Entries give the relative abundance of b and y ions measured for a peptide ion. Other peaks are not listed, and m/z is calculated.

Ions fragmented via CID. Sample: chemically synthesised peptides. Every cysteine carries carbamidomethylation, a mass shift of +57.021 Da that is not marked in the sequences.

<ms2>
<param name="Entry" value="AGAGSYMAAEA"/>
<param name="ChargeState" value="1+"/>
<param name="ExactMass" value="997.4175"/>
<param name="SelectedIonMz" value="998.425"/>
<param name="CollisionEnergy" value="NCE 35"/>
<mz>492.212 507.220 638.260 655.276 709.297 742.308 780.334 799.329 870.366 909.377 927.388</mz>
<intensity>6 3 10 5 24 2 42 2 3 100 2</intensity>
<label>"y(5)" "b(6)" "b(7)" "y(6)" "b(8)" "y(7)" "b(9)" "y(8)" "y(9)" "b(10)" "y(10)"</label>
</ms2>

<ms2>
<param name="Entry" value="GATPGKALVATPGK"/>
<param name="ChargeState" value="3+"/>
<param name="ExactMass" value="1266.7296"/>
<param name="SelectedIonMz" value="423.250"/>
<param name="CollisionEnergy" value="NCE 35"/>
<mz>129.066 147.113 230.114 237.140 256.645 286.674 301.187 343.216 348.706 378.734 384.188 398.240 402.235 433.758 471.293 473.272 484.282 512.283 519.819 561.319 570.343 572.340 696.404</mz>
<intensity>5 3 18 8 5 25 18 8 12 5 8 23 43 10 10 93 5 10 100 5 23 50 8</intensity>
<label>"b(2)" "y(1)" "b(3)" "y(5)^2" "b(6)^2" "y(6)^2" "y(3)" "y(7)^2" "b(8)^2" "y(8)^2" "b(5)" "b(9)^2" "y(4)" "b(10)^2" "y(10)^2" "y(5)" "b(11)^2" "b(6)" "y(11)^2" "b(13)^2" "y(12)^2" "y(6)" "b(8)"</label>
</ms2>

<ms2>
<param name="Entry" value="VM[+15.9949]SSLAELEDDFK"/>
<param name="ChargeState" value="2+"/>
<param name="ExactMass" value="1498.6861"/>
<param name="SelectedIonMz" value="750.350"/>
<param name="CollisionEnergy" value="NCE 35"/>
<mz>247.111 294.181 334.143 409.208 421.175 524.235 534.259 540.266 583.782 605.296 627.298 653.278 700.816 734.339 766.362 847.423 895.404 966.441 976.466 1079.526 1091.493 1166.558 1206.519 1253.590 1353.588 1400.625</mz>
<intensity>11 9 6 6 3 20 12 2 2 8 4 30 14 12 38 13 48 83 9 25 4 17 11 100 5 1</intensity>
<label>"b(2)" "y(2)" "b(3)" "y(3)" "b(4)" "y(4)" "b(5)" "y(9)^2" "y(10)^2" "b(6)" "y(11)^2" "y(5)" "y(12)^2" "b(7)" "y(6)" "b(8)" "y(7)" "y(8)" "b(9)" "y(9)" "b(10)" "y(10)" "b(11)" "y(11)" "b(12)" "y(12)"</label>
</ms2>

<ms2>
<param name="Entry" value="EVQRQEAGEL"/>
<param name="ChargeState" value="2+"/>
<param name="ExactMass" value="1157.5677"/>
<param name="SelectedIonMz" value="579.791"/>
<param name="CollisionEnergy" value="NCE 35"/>
<mz>229.118 261.145 318.166 357.177 389.203 421.212 449.723 465.736 513.278 514.244 518.246 641.337 646.304 770.379 802.405 841.416 898.438 930.464 1027.480</mz>
<intensity>1 3 7 1 13 3 5 4 4 100 6 5 2 15 7 18 6 5 4</intensity>
<label>"b(2)" "y(2)" "y(3)" "b(3)" "y(4)" "b(7)^2" "b(8)^2" "y(8)^2" "b(4)" "b(9)^2" "y(5)" "b(5)" "y(6)" "b(6)" "y(7)" "b(7)" "b(8)" "y(8)" "b(9)"</label>
</ms2>

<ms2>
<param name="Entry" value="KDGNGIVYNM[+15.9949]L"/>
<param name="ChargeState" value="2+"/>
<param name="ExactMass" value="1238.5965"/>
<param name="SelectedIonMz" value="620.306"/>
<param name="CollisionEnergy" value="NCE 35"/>
<mz>236.611 279.137 301.151 342.687 393.180 415.194 424.219 472.215 481.241 554.758 556.244 585.299 655.312 684.367 768.396 825.417 847.431 939.460 961.474 996.482 1108.509 1111.509</mz>
<intensity>3 16 2 2 29 4 1 5 4 81 86 77 63 100 3 6 47 3 20 3 3 2</intensity>
<label>"b(5)^2" "y(2)" "b(3)" "b(7)^2" "y(3)" "b(4)" "b(8)^2" "b(5)" "b(9)^2" "b(10)^2" "y(4)" "b(6)" "y(5)" "b(7)" "y(6)" "y(7)" "b(8)" "y(8)" "b(9)" "y(9)" "b(10)" "y(10)"</label>
</ms2>

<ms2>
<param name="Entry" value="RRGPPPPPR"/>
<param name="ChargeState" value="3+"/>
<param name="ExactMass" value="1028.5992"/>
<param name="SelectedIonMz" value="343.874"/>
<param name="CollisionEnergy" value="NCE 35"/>
<mz>157.108 175.119 185.619 233.642 272.172 282.169 313.210 330.695 331.198 359.206 369.224 370.231 379.725 428.251 437.256 466.277 467.284 563.330 564.336 660.383 661.389 717.404</mz>
<intensity>17 28 21 24 18 68 8 48 65 2 59 18 43 34 27 100 27 21 6 12 5 5</intensity>
<label>"b(2)^2" "y(1)" "b(3)^2" "y(4)^2" "y(2)" "y(5)^2" "b(2)" "y(6)^2" "b(6)^2" "y(7)^2" "y(3)" "b(3)" "b(7)^2" "b(8)^2" "y(8)^2" "y(4)" "b(4)" "y(5)" "b(5)" "y(6)" "b(6)" "y(7)"</label>
</ms2>